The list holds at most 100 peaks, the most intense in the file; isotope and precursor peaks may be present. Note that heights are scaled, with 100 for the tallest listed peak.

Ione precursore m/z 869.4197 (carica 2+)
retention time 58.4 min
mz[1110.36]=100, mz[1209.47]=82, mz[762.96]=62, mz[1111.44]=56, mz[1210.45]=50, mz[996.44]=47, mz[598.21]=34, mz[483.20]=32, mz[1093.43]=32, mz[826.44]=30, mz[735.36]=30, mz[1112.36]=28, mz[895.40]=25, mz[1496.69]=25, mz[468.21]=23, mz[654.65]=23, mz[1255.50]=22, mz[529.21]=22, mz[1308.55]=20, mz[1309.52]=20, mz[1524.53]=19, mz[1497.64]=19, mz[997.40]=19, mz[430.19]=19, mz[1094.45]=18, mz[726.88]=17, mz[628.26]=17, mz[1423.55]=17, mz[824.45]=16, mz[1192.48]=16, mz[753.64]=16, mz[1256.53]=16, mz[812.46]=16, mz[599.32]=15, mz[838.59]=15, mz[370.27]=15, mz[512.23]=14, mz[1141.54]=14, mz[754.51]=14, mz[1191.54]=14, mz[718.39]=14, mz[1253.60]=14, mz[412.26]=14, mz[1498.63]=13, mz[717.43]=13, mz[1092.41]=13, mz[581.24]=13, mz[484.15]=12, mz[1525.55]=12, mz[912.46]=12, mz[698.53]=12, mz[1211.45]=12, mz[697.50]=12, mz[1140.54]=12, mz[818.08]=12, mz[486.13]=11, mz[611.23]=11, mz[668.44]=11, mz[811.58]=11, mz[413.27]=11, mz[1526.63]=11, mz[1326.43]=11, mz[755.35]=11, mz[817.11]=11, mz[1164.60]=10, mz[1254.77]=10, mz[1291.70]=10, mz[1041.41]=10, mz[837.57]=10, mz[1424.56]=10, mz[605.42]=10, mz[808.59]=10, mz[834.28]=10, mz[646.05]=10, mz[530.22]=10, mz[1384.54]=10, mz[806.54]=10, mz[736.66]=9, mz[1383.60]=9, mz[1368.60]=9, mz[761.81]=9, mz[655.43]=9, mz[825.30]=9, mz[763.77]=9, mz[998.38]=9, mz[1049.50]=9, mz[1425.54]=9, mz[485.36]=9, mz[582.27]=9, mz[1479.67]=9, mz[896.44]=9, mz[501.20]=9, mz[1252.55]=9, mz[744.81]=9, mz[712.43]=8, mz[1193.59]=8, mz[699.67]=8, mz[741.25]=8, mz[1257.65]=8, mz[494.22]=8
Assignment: NVTDVVNTC[+57.0215]HDAGISK[+8.0142]
Confidence: 0.99
Matched intensity: 61% | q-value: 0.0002 | Species: Homo sapiens | Observed mass: 1736.825 Da | Residues the ladder does not order: S15-K16
Fragment ions: 412.26 = y4 | 430.19 = b4 | 483.20 = y5 | 484.15 = y5 13C | 501.20 = a5 | 512.23 = b5-NH3 | 529.21 = b5 | 530.22 = b5 13C | 581.24 = y6-NH3 | 598.21 = y6 | 599.32 = y6 13C | 605.42 = y11 2+ | 611.23 = b6-NH3 | 628.26 = b6 | 712.43 = y13 2+ | 735.36 = y7 | 762.96 = y14 2+ | 812.46 = y15 2+ | 895.40 = y8 | 896.44 = y8 13C | 996.44 = y9 | 997.40 = y9 13C | 1092.41 = y10-H2O | 1093.43 = y10-NH3 | 1094.45 = y10-NH3 13C | 1110.36 = y10 | 1111.44 = y10 13C | 1140.54 = b10 | 1191.54 = y11-H2O | 1192.48 = y11-NH3 | 1193.59 = y11-NH3 13C | 1209.47 = y11 | 1210.45 = y11 13C | 1255.50 = b11 | 1256.53 = b11 13C | 1308.55 = y12 or b12-H2O | 1326.43 = b12 | 1383.60 = b13 | 1384.54 = b13 13C | 1423.55 = y13 | 1424.56 = y13 13C | 1496.69 = b14 | 1497.64 = b14 13C | 1524.53 = y14 | 1525.55 = y14 13C

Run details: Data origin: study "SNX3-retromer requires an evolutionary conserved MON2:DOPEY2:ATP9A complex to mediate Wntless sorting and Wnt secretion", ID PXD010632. Species sampled: Homo sapiens. Experimental condition: strain: RPE-1; material: cell lysate; extract: GFP nanotrap immunoprecipitation; silac channels: GFP (light), GFP-SNX3 (medium), GFP-SNX12 (heavy). Peptides were generated by digestion with trypsin. Recorded with CID fragmentation (instrument: LTQ Orbitrap Velos). Fragment m/z values are accurate only to about 0.5.